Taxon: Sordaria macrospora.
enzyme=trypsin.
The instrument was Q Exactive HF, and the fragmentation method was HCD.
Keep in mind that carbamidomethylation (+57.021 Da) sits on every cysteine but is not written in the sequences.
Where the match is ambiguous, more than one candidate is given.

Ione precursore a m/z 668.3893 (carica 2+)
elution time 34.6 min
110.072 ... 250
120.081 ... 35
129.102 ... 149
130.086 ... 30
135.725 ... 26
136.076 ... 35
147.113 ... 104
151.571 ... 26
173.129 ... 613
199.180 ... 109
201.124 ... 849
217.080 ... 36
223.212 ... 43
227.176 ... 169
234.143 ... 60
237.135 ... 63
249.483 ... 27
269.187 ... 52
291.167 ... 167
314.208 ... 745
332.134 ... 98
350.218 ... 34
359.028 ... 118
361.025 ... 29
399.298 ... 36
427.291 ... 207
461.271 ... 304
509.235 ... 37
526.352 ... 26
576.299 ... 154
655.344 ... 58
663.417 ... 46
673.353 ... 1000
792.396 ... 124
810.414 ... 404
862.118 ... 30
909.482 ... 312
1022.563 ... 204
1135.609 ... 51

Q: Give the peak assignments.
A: [(147.113, "y1 +K"), (234.143, "y2 +S"), (291.167, "y3 +G"), (461.271, "y5 +GL"), (576.299, "y6 +D"), (673.353, "y7 +P"), (810.414, "y8 +H"), (909.482, "y9 +V"), (1022.563, "y10 +L"), (201.124, "b2 +SL"), (314.208, "b3 +L"), (427.291, "b4 +L"), (526.352, "b5 +V"), (663.417, "b6 +H"), (129.102, "y1-H2O"), (130.086, "y1-NH3"), (655.344, "y7-H2O"), (792.396, "y8-H2O"), (173.129, "a2"), (399.298, "a4"), (199.180, "int(LL-CO)"), (227.176, "int(LL)"), (237.135, "int(VH)"), (350.218, "int(LVH)"), (110.072, "immonium H")]

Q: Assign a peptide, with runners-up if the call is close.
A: SLLLVHPDGLGSK
Probability correct: 99%
Not ruled out: none

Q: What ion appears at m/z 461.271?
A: At m/z 461.271: y5, corresponding to the last 5 residues (GLGSK), charge 1+.